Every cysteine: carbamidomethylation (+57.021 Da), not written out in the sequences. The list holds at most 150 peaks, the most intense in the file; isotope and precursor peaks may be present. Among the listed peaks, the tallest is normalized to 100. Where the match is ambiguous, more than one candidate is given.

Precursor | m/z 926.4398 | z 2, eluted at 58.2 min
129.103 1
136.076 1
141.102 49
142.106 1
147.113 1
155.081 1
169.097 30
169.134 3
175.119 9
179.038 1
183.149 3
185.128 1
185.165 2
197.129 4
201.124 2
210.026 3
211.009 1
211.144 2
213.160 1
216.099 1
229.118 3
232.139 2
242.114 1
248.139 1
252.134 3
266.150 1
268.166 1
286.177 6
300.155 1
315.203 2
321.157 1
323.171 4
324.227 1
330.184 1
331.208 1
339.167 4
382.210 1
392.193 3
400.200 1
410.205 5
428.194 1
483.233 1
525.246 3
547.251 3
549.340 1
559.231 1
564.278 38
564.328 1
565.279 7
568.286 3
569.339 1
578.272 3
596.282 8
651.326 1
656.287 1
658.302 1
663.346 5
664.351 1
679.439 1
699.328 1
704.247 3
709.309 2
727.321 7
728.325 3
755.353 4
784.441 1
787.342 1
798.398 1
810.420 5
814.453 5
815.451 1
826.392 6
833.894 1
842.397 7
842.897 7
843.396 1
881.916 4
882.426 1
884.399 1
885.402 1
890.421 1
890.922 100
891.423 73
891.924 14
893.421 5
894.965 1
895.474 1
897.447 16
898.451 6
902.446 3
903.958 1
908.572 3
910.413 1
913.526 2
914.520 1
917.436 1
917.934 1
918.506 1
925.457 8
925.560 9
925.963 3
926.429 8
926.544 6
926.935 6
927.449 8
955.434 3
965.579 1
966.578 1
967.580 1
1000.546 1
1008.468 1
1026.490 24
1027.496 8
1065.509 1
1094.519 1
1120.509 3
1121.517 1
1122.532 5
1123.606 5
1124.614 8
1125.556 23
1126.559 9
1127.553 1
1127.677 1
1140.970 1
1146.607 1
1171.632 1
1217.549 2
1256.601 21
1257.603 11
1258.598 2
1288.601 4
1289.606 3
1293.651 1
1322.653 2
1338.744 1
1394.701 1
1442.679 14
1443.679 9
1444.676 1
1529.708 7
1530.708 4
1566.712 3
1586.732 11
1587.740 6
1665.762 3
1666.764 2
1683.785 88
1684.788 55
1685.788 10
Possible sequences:
1. APPGSWMVESFVPYER (prob. 99%)
Mods: none
Elemental formula: C86H122N20O24S
Calculated monoisotopic mass: 1850.8662 Da
Matched intensity: 82%
Cleavages seen: 13 of 15
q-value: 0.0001
Protein's organism: Synechocystis sp.
Stretches of unproven order: P13-E15
Interpreted peaks:
imm(Y) 136.076
a2 141.102
a2 isotope 142.106
PG internal 155.081
b2 169.097
VP-CO internal 169.134
y1 175.119
VP internal 197.129
VE-CO internal 201.124
VE internal 229.118
PGS internal 242.114
b3-H2O 248.139
PPG internal 252.134
b3 266.150
b4 323.171
PPGS internal 339.167
a5 382.210
b5-H2O 392.193
b5 410.205
PGSW internal 428.194
PPGSW internal 525.246
y4-NH3 547.251
PGSWM internal 559.231
y4 564.278
y4 isotope 565.279
a6 568.286
b6-H2O 578.272
b6 596.282
PPGSWM internal 656.287
PGSWMV internal 658.302
y5 663.346
y5 isotope 664.351
a7 699.328
b7-H2O 709.309
b7 727.321
b7 isotope 728.325
a8 798.398
y6 810.420
b8 826.392
y14++ 842.397
y14++ isotope 842.897
y14++ 2nd isotope 843.396
y15-H2O++ 881.916
y15++ 890.922
y15++ isotope 891.423
y15++ 2nd isotope 891.924
y7 897.447
y7 isotope 898.451
p-H2O++ 917.436
p-H2O++ isotope 917.934
b9 955.434
y8 1026.490
y8 isotope 1027.496
y9 1125.556
y9 isotope 1126.559
y9 2nd isotope 1127.553
y10 1256.601
y10 isotope 1257.603
y10 2nd isotope 1258.598
b12 1288.601
b12 isotope 1289.606
y11 1442.679
y11 isotope 1443.679
y11 2nd isotope 1444.676
y12 1529.708
y12 isotope 1530.708
y13 1586.732
y13 isotope 1587.740
y14-H2O 1665.762
y14-H2O isotope 1666.764
y14 1683.785
y14 isotope 1684.788
y14 2nd isotope 1685.788

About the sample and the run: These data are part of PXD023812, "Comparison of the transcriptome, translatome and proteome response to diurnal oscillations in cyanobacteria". Sampled organism(s): Synechocystis sp. PCC 6803 substr. GT-I. The sample: strain: PCC 6803 substrain GT-I; material: cells; medium: BG-11; setting: turbidostat photobioreactor, artificial day-night light regime, 7% CO2. Proteolysis: trypsin. Mass spectrometer: Q Exactive HF. Fragmentation method: HCD.